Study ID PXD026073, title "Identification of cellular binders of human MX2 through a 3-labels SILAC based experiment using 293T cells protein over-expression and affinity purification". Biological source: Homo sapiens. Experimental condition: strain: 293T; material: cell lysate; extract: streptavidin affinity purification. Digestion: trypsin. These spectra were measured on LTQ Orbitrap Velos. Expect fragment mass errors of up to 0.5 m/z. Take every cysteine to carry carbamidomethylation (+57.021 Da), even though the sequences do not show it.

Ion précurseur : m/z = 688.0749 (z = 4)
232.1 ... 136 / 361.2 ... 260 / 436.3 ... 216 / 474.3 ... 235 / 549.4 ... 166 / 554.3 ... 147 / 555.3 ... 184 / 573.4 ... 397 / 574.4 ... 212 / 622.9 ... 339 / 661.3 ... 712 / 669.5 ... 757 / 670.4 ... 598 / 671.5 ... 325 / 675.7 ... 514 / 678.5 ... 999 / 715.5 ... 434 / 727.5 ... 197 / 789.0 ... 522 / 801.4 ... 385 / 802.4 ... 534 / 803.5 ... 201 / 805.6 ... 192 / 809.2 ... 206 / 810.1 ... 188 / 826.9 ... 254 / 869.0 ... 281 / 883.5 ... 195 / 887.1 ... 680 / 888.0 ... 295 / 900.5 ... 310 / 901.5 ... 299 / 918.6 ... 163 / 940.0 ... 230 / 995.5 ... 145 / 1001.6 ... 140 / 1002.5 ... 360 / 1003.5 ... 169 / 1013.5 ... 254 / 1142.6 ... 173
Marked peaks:
| m/z | ion |
|---|---|
| 436.3 | y7++ |
| 549.4 | y9++ |
| 622.9 | y10++ |
| 715.5 | y12++ |
| 789.0 | y13++ |
| 869.0 | y14++ |
| 1013.5 | b9 |
| 826.9 | b14++ |
| 883.5 | b15++ |
| 940.0 | b16++ |
| 995.5 | b9-H2O |
Rank 1: FGSTQEYEACFGQFILTPHIM[Oxidation]TR 90%
Mods: oxidation on M21 | Molecular formula: C123H181N31O37S2 | Explained intensity: 23% | Bonds covered: 7 of 22 | Protein: Multifunctional protein CAD (CAD, P27708) | Position in protein: 2152-2174 | Protein's organism: Homo sapiens | Measured neutral mass: 2748.270 Da